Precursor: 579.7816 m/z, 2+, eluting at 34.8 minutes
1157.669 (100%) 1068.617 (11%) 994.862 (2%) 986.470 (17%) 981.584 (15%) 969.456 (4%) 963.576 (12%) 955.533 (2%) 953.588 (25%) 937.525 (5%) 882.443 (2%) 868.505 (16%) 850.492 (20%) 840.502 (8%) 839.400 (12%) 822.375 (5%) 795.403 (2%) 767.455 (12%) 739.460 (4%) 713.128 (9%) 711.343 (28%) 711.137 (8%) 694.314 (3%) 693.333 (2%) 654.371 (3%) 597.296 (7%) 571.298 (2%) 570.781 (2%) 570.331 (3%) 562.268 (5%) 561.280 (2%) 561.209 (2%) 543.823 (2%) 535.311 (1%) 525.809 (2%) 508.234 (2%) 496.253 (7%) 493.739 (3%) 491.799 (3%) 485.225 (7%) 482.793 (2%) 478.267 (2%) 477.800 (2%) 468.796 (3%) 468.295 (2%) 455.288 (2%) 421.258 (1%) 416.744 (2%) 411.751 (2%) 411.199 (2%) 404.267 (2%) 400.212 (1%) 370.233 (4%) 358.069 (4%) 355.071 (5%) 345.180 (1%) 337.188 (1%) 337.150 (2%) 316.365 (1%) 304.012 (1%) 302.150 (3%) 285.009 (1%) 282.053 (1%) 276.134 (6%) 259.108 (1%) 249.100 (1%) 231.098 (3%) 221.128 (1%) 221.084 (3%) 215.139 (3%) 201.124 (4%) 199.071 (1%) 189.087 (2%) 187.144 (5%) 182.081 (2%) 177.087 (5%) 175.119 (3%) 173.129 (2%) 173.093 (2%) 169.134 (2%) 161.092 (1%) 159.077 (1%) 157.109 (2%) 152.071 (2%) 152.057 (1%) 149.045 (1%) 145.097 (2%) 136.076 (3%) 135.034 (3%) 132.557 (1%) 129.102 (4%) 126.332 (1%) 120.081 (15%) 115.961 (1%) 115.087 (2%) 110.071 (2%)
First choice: ATFQNTGTYR
How sure: almost certain, 99%
Elemental formula: C50H75N15O17; Error: +1.8 ppm; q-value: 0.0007; Species: Homo sapiens; Observed mass: 1157.549 Da; Order taken from the database: A1-T2, G7-Y9
Ion assignments: 175.119 = y1; 496.253 = y4; 597.296 = y5; 711.343 = y6; 839.400 = y7; 986.470 = y8; 493.739 = y8++; 173.093 = b2; 562.268 = b5; 157.109 = y1-H2O; 693.333 = y6-H2O; 694.314 = y6-NH3; 822.375 = y7-NH3; 411.199 = y7-H2O++; 485.225 = y8-NH3++; 302.150 = b3-H2O; 145.097 = a2; 570.781 = precursor-H2O++; 120.081 = Imm-F; 136.076 = Imm-Y

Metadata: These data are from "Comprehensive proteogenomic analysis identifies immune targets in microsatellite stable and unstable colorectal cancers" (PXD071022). Material from Homo sapiens was analysed. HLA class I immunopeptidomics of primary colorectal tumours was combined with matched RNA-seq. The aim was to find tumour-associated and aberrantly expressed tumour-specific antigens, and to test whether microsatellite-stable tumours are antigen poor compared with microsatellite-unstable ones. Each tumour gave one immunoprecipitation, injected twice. Sample conditions: material: primary tumor tissue (colon); clinical group: colorectal adenocarcinoma; extract: HLA class I peptides (W6/32 immunoprecipitation). Proteolytic digestion was not part of the sample preparation. The instrument used was Orbitrap Ascend.